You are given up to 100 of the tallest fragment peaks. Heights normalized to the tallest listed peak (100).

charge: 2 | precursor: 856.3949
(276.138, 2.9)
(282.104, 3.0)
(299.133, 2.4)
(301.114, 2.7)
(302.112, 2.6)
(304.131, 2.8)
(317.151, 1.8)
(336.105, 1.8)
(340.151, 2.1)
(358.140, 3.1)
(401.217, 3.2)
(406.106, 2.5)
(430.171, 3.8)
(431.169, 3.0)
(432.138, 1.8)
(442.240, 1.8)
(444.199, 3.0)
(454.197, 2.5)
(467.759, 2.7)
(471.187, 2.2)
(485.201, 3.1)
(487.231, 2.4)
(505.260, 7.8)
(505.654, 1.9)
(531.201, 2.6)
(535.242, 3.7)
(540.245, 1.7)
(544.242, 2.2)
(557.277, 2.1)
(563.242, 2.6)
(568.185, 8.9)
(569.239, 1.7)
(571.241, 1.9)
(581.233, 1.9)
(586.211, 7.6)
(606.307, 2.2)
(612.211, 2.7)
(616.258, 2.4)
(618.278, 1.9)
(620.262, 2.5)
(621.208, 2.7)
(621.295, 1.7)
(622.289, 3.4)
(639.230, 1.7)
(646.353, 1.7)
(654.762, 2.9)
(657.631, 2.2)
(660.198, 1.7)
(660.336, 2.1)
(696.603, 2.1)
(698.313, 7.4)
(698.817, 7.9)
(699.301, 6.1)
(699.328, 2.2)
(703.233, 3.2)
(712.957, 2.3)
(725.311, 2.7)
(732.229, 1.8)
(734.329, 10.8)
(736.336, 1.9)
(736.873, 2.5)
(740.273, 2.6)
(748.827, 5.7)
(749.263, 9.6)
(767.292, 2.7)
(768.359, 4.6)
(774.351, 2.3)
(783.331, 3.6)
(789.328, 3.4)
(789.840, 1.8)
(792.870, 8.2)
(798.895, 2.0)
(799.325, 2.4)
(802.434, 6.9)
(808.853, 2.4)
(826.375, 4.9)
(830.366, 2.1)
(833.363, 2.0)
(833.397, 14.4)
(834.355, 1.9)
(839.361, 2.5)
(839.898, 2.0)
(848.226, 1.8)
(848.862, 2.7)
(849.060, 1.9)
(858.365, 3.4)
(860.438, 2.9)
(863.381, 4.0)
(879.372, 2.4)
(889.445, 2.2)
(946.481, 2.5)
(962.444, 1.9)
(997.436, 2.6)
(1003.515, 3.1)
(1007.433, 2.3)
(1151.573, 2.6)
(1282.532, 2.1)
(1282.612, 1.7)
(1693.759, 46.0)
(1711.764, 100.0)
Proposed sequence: QSTNGDYLVNDSDVGK (90%)
PTMs: none
Formula: C70H110N20O30
Calculated monoisotopic mass: 1710.7697 Da
Mass error: +3.3 ppm
Intensity explained: 32%
Measured neutral mass: 1710.775 Da
Residues the ladder does not order: Q1-Y7, N10-D11, S12-K16
Fragment assignments:
- b3-H2O, 299.133
- b5-NH3, 471.187
- y5, 505.260
- b6-NH3, 586.211
- y7, 734.329
- y8, 833.397
- y9, 946.481
- precursor, 1711.764

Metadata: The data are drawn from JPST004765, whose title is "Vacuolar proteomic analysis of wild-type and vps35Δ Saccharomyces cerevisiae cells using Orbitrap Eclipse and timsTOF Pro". Origin (species): Saccharomyces cerevisiae. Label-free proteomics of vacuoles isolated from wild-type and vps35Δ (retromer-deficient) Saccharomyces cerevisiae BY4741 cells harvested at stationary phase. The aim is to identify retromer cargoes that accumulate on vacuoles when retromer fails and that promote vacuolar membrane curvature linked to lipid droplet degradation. Sample conditions: strain: BY4741; material: isolated vacuoles; genotype: wild type; time: stationary phase. The proteins underwent trypsin digestion.